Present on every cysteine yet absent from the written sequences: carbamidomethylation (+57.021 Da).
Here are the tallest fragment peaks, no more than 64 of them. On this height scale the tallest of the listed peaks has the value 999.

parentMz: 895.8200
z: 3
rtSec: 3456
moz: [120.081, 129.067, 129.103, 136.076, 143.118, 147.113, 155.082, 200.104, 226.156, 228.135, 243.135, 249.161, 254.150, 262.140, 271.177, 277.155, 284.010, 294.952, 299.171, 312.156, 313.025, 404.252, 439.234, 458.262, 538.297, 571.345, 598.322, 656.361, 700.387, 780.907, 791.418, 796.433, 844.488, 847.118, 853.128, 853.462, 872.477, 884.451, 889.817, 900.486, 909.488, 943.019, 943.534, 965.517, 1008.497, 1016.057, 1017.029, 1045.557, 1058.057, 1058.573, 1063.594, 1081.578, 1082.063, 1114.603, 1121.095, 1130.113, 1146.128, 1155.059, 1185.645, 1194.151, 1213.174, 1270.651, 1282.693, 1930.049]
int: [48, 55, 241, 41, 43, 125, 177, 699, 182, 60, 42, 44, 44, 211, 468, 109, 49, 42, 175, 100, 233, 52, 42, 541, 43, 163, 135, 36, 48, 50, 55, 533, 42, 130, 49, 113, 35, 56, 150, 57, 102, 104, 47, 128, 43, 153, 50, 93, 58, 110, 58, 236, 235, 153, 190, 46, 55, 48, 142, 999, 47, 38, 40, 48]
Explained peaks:
147.11 → y1
262.14 → y2
458.26 → y4
571.35 → y5
700.39 → y6
1016.06 → y16 2+
1081.58 → y17 2+
1194.15 → y19 2+
129.07 → b2
200.10 → b3
299.17 → b4
791.42 → b14 2+
1058.06 → b18 2+
1114.60 → b19 2+
129.10 → y1-H2O
1185.65 → y19-NH3 2+
254.15 → b6-NH3 2+
271.18 → a4
889.82 → precursor-H2O 3+
226.16 → internal PK
228.14 → internal GAV
243.14 → internal LE
249.16 → internal YL-CO
277.16 → internal YL
312.16 → internal PVD
120.08 → immonium F
136.08 → immonium Y
Proposed sequence: AGAVPKMFFFSRLEYLKELPVDK (confidence 0.90)
PTMs: none
Molecular formula: C128H197N29O32S
Precursor error: -0.7 ppm
Explained intensity: 61%
Source protein: rRNA methyltransferase 3, mitochondrial (MRM3, Q9HC36)
Position in protein: 137-159
Organism: Homo sapiens
Observed mass: 2684.438 Da

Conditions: The sample comes from Homo sapiens. The proteins had been digested by trypsin. Ions fragmented via HCD.